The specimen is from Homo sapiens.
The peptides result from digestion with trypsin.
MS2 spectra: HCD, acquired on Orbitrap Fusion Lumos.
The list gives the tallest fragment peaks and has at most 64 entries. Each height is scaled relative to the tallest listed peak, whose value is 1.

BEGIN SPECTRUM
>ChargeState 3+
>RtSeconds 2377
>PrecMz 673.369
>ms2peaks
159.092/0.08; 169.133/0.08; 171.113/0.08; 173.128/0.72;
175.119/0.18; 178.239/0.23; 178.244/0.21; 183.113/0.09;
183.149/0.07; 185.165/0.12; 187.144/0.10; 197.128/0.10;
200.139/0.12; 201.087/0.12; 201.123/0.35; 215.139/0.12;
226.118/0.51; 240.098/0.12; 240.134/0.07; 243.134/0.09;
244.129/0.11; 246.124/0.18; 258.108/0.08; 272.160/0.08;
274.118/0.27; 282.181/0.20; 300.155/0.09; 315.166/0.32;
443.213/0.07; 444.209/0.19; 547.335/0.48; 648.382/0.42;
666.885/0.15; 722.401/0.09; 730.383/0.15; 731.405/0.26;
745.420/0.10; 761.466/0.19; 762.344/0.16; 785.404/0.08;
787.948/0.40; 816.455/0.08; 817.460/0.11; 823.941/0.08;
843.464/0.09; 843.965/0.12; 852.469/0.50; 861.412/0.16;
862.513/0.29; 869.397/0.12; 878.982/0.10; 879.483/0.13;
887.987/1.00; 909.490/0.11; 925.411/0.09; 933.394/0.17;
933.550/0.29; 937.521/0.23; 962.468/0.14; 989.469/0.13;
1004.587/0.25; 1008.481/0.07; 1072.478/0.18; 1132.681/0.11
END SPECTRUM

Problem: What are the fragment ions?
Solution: 171.113 VA internal | 187.144 TI-CO internal | 197.128 TI-H2O internal | 200.139 KA internal | 201.087 AE internal | 215.139 TI internal | 226.118 b_2-H2O | 243.134 EL internal | 244.129 b_2 | 300.155 VAE internal | 315.166 b_3 | 443.213 AELE internal | 444.209 b_4 | 547.335 y_4 | 648.382 y_5 | 666.885 y_12^2+ | 722.401 y_13-H2O^2+ | 731.405 y_13^2+ | 761.466 y_6 | 787.948 y_14^2+ | 843.464 y_15-H2O^2+ | 843.965 y_15-H2O^2+ 13C | 852.469 y_15^2+ | 862.513 y_7 | 878.982 y_16-H2O^2+ | 879.483 y_16-H2O^2+ 13C | 887.987 y_16^2+ | 933.550 y_8 | 937.521 y_17^2+ | 1004.587 y_9 | 1132.681 y_10

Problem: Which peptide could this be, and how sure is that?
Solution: (carb)-TVAELEAEKAATITPFRK
Estimated confidence: good

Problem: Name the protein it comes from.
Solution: NAD(P) transhydrogenase, mitochondrial (NNT, Q13423), residues 454 to 471.